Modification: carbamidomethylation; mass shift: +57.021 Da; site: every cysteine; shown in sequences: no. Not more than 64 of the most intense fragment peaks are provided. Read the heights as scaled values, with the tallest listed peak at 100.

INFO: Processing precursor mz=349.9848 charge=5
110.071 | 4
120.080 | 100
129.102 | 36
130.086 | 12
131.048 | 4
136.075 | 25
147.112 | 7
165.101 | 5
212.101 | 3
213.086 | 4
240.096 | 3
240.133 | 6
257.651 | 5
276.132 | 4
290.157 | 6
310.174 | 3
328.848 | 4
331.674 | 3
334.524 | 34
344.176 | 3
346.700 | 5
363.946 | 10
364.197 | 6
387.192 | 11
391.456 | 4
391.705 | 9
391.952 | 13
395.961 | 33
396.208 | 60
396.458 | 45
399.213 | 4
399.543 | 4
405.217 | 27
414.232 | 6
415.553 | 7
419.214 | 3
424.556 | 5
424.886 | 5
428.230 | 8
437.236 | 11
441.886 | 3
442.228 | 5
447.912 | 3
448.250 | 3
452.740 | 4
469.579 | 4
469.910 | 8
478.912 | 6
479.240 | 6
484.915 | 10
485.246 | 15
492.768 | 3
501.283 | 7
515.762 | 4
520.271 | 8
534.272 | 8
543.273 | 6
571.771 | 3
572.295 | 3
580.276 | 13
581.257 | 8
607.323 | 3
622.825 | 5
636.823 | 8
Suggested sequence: FQEKPDRRHELYK (0.98)
Chemical formula: C78H120N24O22
Backbone bonds with an ion: 7 of 12
Protein match: Secernin-1 (SCRN1, Q12765)
Position in protein: 337-349
Taxon: Homo sapiens
Neutral mass: 1744.888 Da
Fragment annotation: immonium H 110.071 | immonium F 120.080 | y1-H2O 129.102 | y1-NH3 130.086 | immonium Y 136.075 | y1 147.112 | b2 276.132 | y2 310.174 | y7+++ 334.524 | y9+++ 405.217 | b10+++ 441.886 | y10+++ 447.912 | y10+++ 13C 448.250 | y7-NH3++ 492.768 | y7++ 501.283 | b8-H2O++ 520.271 | y9++ 607.323

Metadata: Organism of origin: Homo sapiens. Cleaved with trypsin. Precursor fragmentation: HCD.